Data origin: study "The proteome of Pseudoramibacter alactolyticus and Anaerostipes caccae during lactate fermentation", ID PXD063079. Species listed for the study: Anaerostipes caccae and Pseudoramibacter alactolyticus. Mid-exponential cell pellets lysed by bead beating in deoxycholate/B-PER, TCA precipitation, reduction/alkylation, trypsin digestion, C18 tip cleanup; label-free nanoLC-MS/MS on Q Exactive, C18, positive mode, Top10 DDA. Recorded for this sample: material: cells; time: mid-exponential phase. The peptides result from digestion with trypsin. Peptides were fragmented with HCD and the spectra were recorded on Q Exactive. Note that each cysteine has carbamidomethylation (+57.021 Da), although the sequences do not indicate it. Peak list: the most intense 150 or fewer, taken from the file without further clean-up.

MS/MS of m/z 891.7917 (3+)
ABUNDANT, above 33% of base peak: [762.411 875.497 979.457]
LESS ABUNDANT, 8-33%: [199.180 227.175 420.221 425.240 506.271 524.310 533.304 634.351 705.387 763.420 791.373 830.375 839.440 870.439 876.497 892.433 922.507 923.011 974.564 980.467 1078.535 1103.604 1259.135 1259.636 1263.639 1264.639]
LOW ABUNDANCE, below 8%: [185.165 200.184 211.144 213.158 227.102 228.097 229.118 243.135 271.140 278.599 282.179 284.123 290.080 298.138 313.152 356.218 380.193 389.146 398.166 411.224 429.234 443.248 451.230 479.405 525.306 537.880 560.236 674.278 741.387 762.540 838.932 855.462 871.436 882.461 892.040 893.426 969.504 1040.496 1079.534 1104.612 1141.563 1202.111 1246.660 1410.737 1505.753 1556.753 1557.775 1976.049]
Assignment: GVGGPEGFEPLKELCEVLGATLGTSR - firm
Modifications: only the fixed ones
Monoisotopic mass: 2672.3480 Da
Share of listed intensity explained: 56%
Source protein: Electron transfer flavoprotein FAD-binding domain protein (etfA, E6MI07)
Position in protein: 224-249
Order taken from the database: G1-V2, P5-E9, P10-L11, E13-L14, G23-R26
Annotation: 762.41 = y8, 875.50 = y9, 1263.64 = y12, 763.42 = y8 isotope, 705.39 = y7, 876.50 = y9 isotope, 1103.60 = y11, 1259.64 = y24++ isotope, 634.35 = y6, 1259.14 = y24++, 830.38 = b9, 974.56 = y10, 922.51 = y17++, 420.22 = y4, 533.30 = y5, 923.01 = y17++ isotope, 1264.64 = y12 isotope, 560.24 = internal-PEGFE, 1505.75 = y14, 1410.74 = b14, 389.15 = internal-CEV, 1104.61 = y11 isotope, 1202.11 = y22++, 1040.50 = b11, 227.10 = internal-PE, 284.12 = internal-GPE, 271.14 = b4, 213.16 = internal-VL, 211.14 = internal-PL, 229.12 = internal-EV, 290.08 = internal-CE, 243.14 = internal-EL, 185.17 = internal-VL-CO